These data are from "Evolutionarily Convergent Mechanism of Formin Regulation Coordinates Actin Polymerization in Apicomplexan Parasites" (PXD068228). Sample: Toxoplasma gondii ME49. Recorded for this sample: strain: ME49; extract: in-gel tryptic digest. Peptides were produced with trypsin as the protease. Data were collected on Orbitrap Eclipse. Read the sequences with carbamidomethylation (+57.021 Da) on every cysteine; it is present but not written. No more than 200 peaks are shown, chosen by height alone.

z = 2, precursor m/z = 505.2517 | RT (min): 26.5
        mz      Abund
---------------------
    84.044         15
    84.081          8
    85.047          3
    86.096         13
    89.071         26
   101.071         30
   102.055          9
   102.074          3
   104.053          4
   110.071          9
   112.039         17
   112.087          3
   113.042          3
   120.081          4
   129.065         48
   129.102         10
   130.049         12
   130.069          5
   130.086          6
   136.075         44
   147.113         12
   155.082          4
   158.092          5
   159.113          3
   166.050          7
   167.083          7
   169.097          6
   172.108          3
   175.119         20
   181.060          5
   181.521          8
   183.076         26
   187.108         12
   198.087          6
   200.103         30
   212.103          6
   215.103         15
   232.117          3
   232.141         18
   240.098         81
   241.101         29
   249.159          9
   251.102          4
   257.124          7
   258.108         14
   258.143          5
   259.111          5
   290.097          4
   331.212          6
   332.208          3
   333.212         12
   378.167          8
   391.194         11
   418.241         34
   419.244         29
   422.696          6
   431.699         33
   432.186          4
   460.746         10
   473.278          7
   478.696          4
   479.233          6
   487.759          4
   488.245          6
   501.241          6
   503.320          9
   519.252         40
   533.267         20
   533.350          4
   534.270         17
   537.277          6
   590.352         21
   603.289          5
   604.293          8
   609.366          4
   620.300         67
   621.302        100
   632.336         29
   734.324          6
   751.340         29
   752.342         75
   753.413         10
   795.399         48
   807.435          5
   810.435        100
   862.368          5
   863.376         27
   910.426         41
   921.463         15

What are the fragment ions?
| m/z | ion |
|---|---|
| 175.119 | y1+ +R |
| 391.194 | y3+ +SE |
| 519.252 | y4+ +Q |
| 632.336 | y5+ +L |
| 795.399 | y6+ +Y |
| 910.426 | y7+ +D |
| 215.103 | b2+ +VD |
| 378.167 | b3+ +Y |
| 158.092 | y1-NH3+ |
| 501.241 | y4-H2O+ |
| 187.108 | a2+ |
| 84.044 | imm(E-H2O) |
| 86.096 | imm(L/I) |
| 101.071 | imm(Q) |
| 102.055 | imm(E) |
| 112.087 | imm(R-NH3) |
| 136.075 | imm(Y) |
| 85.047 | imm(E-H2O) isotope |
| 102.074 | imm(Q) isotope |

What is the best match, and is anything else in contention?
1) VDYLQSER 0.99